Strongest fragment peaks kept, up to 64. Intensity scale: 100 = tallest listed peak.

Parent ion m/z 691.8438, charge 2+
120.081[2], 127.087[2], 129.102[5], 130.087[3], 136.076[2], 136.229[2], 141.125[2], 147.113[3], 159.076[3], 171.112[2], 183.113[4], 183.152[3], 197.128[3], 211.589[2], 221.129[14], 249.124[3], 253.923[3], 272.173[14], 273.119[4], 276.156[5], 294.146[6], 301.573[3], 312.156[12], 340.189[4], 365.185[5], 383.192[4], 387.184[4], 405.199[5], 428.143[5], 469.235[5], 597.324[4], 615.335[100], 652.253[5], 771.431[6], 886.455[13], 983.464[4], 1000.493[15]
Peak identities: {"147.113": "y1", "276.156": "y2", "405.199": "y3", "615.335": "y5", "771.431": "y7", "886.455": "y8", "1000.493": "y9", "312.156": "b3", "383.192": "b4", "129.102": "y1-H2O", "130.087": "y1-NH3", "387.184": "y3-H2O", "597.324": "y5-H2O", "983.464": "y9-NH3", "294.146": "b3-H2O", "365.185": "b4-H2O", "652.253": "b7-NH3", "197.128": "a2", "159.076": "internal-SA", "273.119": "internal-SAN", "340.189": "internal-PLE"}
Rank 1: [-17.0265]-QISANDGVPLEEK - 99%
Theoretical neutral mass: 1381.6725 Da | Error: +0.4 ppm | Share of listed intensity explained: 76% | Protein match: Ribosome assembly protein 1 (LOC113503609, A0A7E5WLA0) | Protein positions: 455-467 | Species: Trichoplusia ni | Precursor neutral mass: 1381.673 Da | Residues whose order the peaks leave open: Q1-S3, G7-V8, P9-L10

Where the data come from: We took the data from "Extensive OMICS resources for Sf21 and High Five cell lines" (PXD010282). The study's record names Spodoptera frugiperda and Trichoplusia ni. The enzyme used for digestion was trypsin. Peaks come from MaxQuant's processed lists, in which most multiply charged fragments are given as 1+.